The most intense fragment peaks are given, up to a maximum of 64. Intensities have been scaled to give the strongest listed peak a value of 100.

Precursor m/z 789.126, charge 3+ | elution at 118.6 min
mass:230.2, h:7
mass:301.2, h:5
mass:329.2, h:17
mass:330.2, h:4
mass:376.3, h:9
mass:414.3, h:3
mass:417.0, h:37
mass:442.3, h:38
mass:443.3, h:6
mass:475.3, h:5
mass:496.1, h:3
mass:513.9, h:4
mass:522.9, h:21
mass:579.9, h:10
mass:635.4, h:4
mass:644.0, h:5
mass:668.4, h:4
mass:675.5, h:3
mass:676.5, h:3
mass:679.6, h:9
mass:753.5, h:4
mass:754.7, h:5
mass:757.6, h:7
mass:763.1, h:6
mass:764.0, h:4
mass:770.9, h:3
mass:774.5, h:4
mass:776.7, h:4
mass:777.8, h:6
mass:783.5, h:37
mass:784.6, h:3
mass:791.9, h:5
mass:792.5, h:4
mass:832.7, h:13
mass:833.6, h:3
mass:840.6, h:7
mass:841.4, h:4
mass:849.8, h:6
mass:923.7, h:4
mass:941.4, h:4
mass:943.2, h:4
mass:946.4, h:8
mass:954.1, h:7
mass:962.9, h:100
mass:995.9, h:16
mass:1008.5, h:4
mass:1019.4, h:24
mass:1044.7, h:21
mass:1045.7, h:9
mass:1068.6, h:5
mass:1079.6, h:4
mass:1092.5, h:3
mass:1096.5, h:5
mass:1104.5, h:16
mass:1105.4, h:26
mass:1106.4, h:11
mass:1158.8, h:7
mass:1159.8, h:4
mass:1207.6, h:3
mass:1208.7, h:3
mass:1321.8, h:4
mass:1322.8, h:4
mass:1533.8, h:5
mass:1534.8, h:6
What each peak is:
ion	m/z
y14++	962.9
b2	442.3
y3++	417.0
b5	783.5
y15++	1019.4
y5++	522.9
y5	1044.7
b1	329.2
b15++	995.9
y3	832.7
y6++	579.9
y8++	679.6
y1	376.3
y5 isotope	1045.7
y6	1158.8
b2 isotope	443.3
y7++	644.0
a1	301.2
b13	1533.8
y2	475.3
b9	1079.6
b11	1321.8
y6 isotope	1159.8
b4	668.4
b8	1008.5
b10	1207.6
y3 isotope	833.6
a2	414.3
b10 isotope	1208.7
b5 isotope	784.6
Best candidate: [+229.1629]-VIPEDGPAAQNPDK[+229.1629]VK[+229.1629]
Confidence: confident, 99%
Bond coverage: 11 of 15
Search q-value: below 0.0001
Measured neutral mass: 2364.356 Da
Order not shown by the fragments: P3-E4, G6-A8, P12-D13

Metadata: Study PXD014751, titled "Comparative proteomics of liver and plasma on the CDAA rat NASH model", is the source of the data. Source species: Rattus norvegicus. Sample conditions: strain: Han Wistar (RjHan:WI); time: 12 weeks on diet; diet: CDAA and CSAA animals mixed in one TMT plex. The peptides come from proteins digested with trypsin. Data were collected with CID fragmentation on Orbitrap Fusion Lumos. Expect fragment mass errors of up to 0.5 m/z.